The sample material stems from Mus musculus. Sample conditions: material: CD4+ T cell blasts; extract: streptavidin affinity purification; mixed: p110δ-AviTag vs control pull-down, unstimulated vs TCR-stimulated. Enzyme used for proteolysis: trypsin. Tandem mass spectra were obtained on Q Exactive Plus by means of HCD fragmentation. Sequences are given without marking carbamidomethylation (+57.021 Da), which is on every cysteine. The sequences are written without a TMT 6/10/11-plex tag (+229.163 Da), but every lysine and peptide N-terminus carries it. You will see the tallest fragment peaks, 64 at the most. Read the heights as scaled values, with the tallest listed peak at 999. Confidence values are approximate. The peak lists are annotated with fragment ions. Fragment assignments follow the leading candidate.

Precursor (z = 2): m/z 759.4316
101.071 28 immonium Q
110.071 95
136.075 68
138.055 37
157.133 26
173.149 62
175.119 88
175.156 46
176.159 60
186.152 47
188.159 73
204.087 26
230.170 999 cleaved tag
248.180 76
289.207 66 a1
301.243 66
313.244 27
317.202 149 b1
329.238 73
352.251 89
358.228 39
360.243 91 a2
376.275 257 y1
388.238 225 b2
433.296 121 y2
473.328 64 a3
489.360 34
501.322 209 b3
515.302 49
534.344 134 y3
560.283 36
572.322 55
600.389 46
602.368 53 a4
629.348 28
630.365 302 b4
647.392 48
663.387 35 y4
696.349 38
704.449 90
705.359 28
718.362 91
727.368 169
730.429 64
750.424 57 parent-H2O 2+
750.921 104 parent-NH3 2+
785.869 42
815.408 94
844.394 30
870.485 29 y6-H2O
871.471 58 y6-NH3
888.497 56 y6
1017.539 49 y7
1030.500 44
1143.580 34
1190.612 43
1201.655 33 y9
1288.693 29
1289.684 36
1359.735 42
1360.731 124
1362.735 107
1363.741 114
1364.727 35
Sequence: SALEQPETGK
Posterior probability: 99%
Mods: only the fixed ones
Chemical formula: C60[13C]8H114N14[15N]2O22
Mass error: -1.1 ppm
Share of listed intensity explained: 55%
Backbone bonds with an ion: 8 of 9
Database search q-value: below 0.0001
Neutral mass: 1516.849 Da